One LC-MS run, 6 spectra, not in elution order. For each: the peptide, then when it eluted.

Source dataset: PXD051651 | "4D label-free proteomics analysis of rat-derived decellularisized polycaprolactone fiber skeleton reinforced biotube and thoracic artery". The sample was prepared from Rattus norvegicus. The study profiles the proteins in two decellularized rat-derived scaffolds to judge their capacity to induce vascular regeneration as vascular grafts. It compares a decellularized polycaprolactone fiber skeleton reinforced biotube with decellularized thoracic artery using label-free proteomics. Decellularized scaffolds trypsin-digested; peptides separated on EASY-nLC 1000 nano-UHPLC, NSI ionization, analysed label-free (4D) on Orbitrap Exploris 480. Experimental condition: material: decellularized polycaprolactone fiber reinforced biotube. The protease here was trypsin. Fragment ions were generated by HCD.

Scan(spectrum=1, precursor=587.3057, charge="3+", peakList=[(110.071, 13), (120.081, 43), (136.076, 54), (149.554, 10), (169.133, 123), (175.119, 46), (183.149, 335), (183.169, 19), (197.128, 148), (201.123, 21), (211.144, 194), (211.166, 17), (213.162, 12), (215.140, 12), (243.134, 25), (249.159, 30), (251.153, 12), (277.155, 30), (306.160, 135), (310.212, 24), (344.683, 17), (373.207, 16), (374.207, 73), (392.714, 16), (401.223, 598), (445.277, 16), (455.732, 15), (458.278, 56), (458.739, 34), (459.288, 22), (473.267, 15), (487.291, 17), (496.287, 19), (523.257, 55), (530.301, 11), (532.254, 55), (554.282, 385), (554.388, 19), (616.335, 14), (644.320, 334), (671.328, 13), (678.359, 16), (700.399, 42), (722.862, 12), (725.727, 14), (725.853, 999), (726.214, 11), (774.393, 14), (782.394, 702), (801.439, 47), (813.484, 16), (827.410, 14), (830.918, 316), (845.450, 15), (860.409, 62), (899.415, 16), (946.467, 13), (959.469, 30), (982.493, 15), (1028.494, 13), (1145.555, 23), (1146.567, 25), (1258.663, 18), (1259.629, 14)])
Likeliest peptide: VPLYLEEDIRPEMR, 99%
Labelled peaks:
136.076 imm. Y
169.133 a2
175.119 y1
183.149 int(PL-CO)
197.128 b2
211.144 int(PL)
215.140 int(LE-CO)
243.134 int(LE)
249.159 int(LY-CO)
277.155 int(LY)
306.160 y2
310.212 b3
344.683 y5++
374.207 int(PLY)
392.714 y6-NH3++
401.223 y6++
458.739 y7++
487.291 int(PLYL)
496.287 int(IRPE)
523.257 y8++
532.254 y4
554.282 y13+++
616.335 int(PLYLE)
644.320 y10++
671.328 y5-NH3
725.853 y11++
782.394 y12++
801.439 y6
830.918 y13++
959.469 b8
tR = 64.8 min

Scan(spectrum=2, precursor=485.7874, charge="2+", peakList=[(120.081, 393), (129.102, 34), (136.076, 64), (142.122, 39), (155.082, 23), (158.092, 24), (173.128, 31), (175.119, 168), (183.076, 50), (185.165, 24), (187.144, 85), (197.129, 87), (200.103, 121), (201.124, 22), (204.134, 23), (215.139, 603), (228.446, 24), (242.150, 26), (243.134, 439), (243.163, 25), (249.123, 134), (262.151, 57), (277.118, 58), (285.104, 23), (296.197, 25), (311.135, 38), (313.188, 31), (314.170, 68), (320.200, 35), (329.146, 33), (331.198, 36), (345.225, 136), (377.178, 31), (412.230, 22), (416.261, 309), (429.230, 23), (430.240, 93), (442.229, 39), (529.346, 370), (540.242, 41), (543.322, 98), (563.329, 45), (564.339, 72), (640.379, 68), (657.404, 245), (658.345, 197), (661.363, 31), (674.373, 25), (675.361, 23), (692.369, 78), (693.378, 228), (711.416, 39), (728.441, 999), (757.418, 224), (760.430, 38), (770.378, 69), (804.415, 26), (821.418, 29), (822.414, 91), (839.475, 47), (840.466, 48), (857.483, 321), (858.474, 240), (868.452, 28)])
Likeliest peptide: LEAQLAGLR, 99%
Labelled peaks:
158.092 y1-NH3
175.119 y1
200.103 int(AQ)
215.139 a2
242.150 int(QL)
243.134 b2
311.135 int(EAQ-H2O)
313.188 int(AQL)
314.170 b3
329.146 int(EAQ)
345.225 y3
416.261 y4
442.229 b4
529.346 y5
640.379 y6-NH3
657.404 y6
711.416 y7-NH3
728.441 y7
839.475 y8-H2O
857.483 y8
tR = 37.3 min

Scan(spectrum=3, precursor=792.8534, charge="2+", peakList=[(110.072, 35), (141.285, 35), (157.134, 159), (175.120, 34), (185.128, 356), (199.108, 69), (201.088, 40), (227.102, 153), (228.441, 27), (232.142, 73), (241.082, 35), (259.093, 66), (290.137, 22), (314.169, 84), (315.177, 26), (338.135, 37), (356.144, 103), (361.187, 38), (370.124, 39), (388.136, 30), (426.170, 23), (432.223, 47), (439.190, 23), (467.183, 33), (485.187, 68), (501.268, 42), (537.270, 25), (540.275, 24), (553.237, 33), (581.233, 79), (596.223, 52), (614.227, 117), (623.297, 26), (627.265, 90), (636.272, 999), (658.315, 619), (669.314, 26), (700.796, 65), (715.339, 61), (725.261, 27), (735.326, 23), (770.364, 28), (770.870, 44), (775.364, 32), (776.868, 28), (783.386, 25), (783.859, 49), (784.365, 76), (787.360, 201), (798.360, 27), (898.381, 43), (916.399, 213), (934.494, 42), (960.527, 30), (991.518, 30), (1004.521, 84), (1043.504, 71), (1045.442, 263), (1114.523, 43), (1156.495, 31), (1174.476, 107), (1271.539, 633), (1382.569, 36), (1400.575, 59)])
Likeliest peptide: LAEPEEEEPEAEGR, 99%
Labelled peaks:
157.134 a2
175.120 y1
185.128 b2
199.108 int(EP-CO)
201.088 int(AE)
227.102 int(EP)
232.142 y2
241.082 int(EE-H2O)
259.093 int(EE)
314.169 b3
338.135 int(EPE-H2O)
356.144 int(EPE)
361.187 y3
370.124 int(EEE-H2O)
388.136 int(EEE)
432.223 y4
485.187 int(EPEE)
540.275 b5
614.227 int(PEEEE)
627.265 y11-H2O++
636.272 y11++
658.315 y6
669.314 b6
700.796 y12++
783.859 precursor-H2O++
784.365 precursor-H2O++ M+1
787.360 y7
798.360 b7
898.381 y8-H2O
916.399 y8
1045.442 y9
1156.495 y10-H2O
1174.476 y10
1271.539 y11
1382.569 y12-H2O
1400.575 y12
tR = 16.9 min

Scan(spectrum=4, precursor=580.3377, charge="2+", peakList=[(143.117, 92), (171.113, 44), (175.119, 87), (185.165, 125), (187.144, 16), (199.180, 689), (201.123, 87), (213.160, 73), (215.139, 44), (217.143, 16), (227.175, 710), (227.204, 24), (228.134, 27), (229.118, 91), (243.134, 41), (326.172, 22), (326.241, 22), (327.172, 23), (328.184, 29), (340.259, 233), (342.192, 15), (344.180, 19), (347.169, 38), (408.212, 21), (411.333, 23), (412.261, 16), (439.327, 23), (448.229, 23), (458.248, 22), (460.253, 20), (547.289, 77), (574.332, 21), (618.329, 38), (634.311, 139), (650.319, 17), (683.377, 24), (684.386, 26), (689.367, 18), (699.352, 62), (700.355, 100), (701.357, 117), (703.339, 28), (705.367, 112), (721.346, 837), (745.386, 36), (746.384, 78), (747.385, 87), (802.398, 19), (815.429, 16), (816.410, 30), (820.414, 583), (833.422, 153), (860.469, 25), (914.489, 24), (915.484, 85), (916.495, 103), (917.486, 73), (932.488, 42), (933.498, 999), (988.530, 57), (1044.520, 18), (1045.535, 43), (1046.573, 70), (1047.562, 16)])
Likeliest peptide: IILVSSSLGDR, 99%
Labelled peaks:
143.117 int(LG-CO)
171.113 int(LG)
175.119 y1
185.165 int(LV-CO)
199.180 a2
201.123 int(SL)
213.160 int(LV)
227.175 b2
326.241 int(ILV)
340.259 b3
347.169 y3
411.333 a4
439.327 b4
458.248 y9-H2O++
460.253 y4
634.311 y6
703.339 y7-H2O
721.346 y7
802.398 y8-H2O
820.414 y8
915.484 y9-H2O
933.498 y9
1046.573 y10
tR = 51.1 min

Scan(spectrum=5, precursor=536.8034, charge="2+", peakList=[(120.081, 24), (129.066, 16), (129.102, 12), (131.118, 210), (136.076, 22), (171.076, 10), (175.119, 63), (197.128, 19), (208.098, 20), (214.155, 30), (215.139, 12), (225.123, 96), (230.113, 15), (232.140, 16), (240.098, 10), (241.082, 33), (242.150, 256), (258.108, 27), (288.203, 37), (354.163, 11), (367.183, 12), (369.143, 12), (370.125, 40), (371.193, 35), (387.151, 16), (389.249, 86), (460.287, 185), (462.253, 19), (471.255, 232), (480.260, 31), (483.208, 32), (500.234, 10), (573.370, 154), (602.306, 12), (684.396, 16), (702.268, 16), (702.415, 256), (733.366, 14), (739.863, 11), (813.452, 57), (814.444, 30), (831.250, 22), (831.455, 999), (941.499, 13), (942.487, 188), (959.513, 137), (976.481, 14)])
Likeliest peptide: IQEELATLR, 99%
Labelled peaks:
175.119 y1
197.128 int(TL-H2O)
214.155 a2
215.139 int(TL)
225.123 b2-NH3
230.113 int(QE-CO)
240.098 int(QE-H2O)
242.150 b2
258.108 int(QE)
288.203 y2
354.163 b3-NH3
371.193 b3
387.151 int(QEE)
389.249 y3
460.287 y4
471.255 y8-H2O++
480.260 y8++
483.208 b4-NH3
500.234 b4
573.370 y5
684.396 y6-H2O
702.415 y6
813.452 y7-H2O
831.455 y7
941.499 y8-H2O
942.487 y8-NH3
959.513 y8
tR = 33.2 min

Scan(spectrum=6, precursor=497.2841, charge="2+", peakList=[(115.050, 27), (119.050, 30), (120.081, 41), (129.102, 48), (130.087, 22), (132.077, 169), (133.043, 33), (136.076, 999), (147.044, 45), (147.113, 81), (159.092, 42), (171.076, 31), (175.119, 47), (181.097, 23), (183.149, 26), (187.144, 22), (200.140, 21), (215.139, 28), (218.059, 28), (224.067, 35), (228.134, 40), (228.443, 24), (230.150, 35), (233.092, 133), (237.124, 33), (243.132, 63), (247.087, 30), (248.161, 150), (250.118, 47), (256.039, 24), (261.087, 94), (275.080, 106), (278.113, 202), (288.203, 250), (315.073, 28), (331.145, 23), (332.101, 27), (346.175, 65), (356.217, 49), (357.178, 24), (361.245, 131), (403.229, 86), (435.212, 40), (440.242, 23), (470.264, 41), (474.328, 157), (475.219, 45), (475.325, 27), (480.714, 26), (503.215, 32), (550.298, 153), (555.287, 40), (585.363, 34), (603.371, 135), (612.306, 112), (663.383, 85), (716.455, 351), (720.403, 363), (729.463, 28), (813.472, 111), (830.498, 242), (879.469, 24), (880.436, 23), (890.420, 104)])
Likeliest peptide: YNLEILTK, 99%
Labelled peaks:
129.102 y1-H2O
130.087 y1-NH3
136.076 imm. Y
147.113 y1
187.144 int(LT-CO)
200.140 int(NL-CO)
215.139 int(LT)
228.134 int(NL)
230.150 y2-H2O
243.132 int(LE)
248.161 y2
250.118 a2
261.087 b2-NH3
278.113 b2
356.217 int(LEI)
357.178 int(NLE)
361.245 y3
470.264 int(NLEI)
474.328 y4
503.215 b4-NH3
585.363 y5-H2O
603.371 y5
716.455 y6
813.472 y7-NH3
830.498 y7
Looks chimeric with: NC(cam)GLFDLR (2+, m/z 497.74): y1 175.119, b2 275.080, y2 288.203, b3 332.101, y3 403.229, y4 550.298, y5 663.383, y6 720.403, y7 880.436
tR = 53.2 min